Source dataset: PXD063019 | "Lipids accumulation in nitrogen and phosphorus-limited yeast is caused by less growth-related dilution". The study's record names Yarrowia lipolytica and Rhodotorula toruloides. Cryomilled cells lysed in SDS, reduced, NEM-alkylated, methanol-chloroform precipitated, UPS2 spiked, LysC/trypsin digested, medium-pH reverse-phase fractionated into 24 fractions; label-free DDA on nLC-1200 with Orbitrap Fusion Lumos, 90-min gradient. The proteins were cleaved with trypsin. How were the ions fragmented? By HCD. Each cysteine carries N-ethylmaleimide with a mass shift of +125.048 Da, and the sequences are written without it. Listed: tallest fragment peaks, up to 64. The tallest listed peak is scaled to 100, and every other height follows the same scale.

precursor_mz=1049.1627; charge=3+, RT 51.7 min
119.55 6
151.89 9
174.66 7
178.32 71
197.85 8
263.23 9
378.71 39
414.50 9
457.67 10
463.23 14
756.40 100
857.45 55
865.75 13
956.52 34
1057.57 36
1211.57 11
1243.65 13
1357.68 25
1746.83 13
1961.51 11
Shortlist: {"LASHNSNETTSSGTGGTSVNWTVTPPVGSGSR": "90%"}
Elemental formula: C129H205N41O51; Error: -1.4 ppm; Share of listed intensity explained: 64%; Cleavages seen: 7 of 31; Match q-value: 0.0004; Protein: histidine kinase (FGENESH: predicted gene_7.419, A0A0K3CGS6); Protein positions: 159-190; Species: Rhodotorula toruloides; Precursor neutral mass: 3144.466 Da
Interpreted peaks: y5 at 463.23 | y8 at 756.40 | y8 2+ at 378.71 | y9 at 857.45 | y10 at 956.52 | y11 at 1057.57 | y12 at 1243.65 | y13 at 1357.68